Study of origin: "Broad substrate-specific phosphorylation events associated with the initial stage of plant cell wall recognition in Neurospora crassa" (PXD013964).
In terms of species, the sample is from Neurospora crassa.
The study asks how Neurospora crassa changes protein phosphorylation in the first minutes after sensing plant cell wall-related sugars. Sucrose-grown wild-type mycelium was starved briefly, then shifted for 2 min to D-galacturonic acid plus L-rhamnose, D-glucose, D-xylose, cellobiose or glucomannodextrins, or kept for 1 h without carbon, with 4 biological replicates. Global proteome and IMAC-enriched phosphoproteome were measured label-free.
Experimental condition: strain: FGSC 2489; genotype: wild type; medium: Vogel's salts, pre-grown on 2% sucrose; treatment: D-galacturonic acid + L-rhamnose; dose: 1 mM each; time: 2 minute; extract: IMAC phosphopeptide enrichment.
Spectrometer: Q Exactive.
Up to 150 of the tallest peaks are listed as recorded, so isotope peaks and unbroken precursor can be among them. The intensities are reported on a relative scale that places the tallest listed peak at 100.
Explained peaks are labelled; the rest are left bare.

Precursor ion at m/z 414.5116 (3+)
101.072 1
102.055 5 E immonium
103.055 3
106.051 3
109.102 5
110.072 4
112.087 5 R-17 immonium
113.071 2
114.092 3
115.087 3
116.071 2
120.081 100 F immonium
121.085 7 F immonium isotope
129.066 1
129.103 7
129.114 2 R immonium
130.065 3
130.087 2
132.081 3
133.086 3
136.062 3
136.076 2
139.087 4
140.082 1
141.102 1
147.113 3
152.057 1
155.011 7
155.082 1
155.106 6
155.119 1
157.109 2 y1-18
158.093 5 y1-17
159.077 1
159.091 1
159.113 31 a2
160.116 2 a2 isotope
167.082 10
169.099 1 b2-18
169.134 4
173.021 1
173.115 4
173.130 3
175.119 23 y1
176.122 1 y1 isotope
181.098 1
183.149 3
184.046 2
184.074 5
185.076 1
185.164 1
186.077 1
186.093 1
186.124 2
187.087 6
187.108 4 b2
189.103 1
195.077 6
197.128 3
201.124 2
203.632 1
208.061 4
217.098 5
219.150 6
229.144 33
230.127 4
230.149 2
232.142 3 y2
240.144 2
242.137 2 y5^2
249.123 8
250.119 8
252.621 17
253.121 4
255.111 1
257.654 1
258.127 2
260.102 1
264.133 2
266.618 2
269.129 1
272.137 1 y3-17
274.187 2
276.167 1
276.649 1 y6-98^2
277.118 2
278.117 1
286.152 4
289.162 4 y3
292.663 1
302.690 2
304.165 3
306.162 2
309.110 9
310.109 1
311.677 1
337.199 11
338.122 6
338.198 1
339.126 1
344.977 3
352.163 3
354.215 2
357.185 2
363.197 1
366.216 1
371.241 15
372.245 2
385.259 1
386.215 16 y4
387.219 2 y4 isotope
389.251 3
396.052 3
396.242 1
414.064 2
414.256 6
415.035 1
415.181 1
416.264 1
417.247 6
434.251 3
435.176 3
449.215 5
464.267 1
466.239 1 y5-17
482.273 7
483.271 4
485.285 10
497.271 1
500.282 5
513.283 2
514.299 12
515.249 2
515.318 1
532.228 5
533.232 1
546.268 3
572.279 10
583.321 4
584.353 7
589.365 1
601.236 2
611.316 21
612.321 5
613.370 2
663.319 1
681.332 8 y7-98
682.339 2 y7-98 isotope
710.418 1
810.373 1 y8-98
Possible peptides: {"SVFEES[+79.9663]PPGGR": "very high"}
Modifications: phosphorylation on S6
Theoretical neutral mass: 1240.5125 Da
Backbone bonds with an ion: 6 of 10
Order taken from the database: S1-V2, F3-S6